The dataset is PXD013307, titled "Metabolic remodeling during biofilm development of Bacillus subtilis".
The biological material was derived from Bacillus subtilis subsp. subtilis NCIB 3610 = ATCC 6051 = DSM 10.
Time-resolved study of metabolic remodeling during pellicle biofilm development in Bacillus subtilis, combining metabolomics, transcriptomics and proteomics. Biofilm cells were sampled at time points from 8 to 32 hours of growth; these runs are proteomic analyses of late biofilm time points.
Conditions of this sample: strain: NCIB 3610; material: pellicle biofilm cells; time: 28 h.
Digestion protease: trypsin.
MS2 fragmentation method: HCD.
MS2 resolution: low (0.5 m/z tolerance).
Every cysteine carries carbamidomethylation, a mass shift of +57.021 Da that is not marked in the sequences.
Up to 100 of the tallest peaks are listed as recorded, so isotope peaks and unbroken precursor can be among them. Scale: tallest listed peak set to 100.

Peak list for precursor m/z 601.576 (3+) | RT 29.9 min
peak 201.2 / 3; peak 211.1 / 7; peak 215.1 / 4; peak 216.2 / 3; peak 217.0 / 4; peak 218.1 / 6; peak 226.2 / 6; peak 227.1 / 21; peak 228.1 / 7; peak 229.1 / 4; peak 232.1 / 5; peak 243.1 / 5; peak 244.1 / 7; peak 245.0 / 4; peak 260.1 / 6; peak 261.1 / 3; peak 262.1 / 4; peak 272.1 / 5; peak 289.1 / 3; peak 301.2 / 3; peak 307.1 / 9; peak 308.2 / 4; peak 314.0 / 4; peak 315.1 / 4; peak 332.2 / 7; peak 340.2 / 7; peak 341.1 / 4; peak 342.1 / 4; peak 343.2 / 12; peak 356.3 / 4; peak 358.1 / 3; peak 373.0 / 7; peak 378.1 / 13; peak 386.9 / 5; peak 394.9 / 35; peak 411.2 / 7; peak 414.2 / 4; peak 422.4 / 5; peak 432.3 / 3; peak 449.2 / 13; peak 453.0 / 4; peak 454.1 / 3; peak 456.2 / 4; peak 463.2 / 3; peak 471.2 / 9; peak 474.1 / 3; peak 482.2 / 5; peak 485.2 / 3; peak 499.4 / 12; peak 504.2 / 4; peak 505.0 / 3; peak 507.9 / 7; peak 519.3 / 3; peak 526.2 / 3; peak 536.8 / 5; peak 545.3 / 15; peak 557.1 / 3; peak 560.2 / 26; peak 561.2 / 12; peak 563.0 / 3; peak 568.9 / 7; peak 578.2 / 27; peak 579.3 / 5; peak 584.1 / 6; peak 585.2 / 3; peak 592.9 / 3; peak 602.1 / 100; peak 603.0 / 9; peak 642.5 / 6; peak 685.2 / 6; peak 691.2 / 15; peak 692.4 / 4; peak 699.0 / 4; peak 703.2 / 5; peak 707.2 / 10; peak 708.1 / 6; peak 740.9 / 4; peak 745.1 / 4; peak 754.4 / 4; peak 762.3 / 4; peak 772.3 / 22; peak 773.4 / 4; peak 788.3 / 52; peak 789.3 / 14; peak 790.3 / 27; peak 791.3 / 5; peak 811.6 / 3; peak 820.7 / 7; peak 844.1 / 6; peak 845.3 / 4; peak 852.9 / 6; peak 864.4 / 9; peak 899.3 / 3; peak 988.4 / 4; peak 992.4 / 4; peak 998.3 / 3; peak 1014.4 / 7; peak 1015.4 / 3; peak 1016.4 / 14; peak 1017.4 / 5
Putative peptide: VCM(ox)NCDYHFPMNAK
Confidence in the match: highly likely
Also possible: n/a
Elemental formula: C75H111N21O23S4
Monoisotopic mass: 1801.7045 Da
Matched intensity: 12%
Bonds covered: 8 of 13
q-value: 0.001
From protein: Acetyl-coenzyme A carboxylase carboxyl transferase subunit beta (accD, C0SP93)
Residues: 50-63
Taxon: Bacillus subtilis
Measured neutral mass: 1801.706 Da
Peak labels: 218.1 [y(2)], 332.2 [y(3)], 463.2 [y(4)], 560.2 [y(5)], 707.2 [y(6)], 699.0 [y(11)(2+)], 772.3 [y(12)(2+)], 568.9 [y(13)(3+)], 260.1 [b(2)], 561.2 [y(5) iso1]